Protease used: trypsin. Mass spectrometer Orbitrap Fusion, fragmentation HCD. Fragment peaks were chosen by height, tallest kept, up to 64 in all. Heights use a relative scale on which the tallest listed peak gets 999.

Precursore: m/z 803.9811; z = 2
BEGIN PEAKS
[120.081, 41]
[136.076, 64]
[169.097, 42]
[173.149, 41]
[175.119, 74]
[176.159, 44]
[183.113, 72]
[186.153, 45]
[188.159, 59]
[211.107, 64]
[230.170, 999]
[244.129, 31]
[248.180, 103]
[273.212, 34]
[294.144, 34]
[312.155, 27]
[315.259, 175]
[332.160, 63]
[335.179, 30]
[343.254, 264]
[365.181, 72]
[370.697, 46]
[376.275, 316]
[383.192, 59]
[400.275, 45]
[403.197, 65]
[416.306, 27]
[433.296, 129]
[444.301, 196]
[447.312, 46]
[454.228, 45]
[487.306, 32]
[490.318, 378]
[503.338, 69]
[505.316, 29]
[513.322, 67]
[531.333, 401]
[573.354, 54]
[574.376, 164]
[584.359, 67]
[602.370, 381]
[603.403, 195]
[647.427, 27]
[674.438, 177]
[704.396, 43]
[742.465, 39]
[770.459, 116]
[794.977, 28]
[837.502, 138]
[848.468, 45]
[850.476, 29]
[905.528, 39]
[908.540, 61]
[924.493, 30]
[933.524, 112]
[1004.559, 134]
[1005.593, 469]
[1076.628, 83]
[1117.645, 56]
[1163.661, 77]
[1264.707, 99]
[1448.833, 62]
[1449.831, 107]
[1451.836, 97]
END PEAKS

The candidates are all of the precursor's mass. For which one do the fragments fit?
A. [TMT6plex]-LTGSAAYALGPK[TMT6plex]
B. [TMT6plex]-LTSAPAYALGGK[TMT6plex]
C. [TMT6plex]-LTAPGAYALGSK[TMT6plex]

B. Matched b and y fragment ions: 5 for A, 19 for B and 5 for C.

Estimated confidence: almost certain
What each peak is: {"y1": 376.275, "y2": 433.296, "y3": 490.318, "y4": 603.403, "y5": 674.438, "y6": 837.502, "y7": 908.540, "y8": 1005.593, "y9": 1076.628, "y10": 1163.661, "y11": 1264.707, "b1": 343.254, "b2": 444.301, "b3": 531.333, "b4": 602.370, "b6": 770.459, "b7": 933.524, "b8": 1004.559, "b9": 1117.645, "b3-H2O": 513.322, "b4-H2O": 584.359, "a1": 315.259, "a2": 416.306, "a3": 503.338, "a4": 574.376, "a6": 742.465, "a7": 905.528, "precursor-H2O 2+": 794.977, "internal-AP": 169.097, "internal-PAY": 332.160, "internal-APAY": 403.197, "Imm-Y": 136.076, "cleaved tag": 230.170}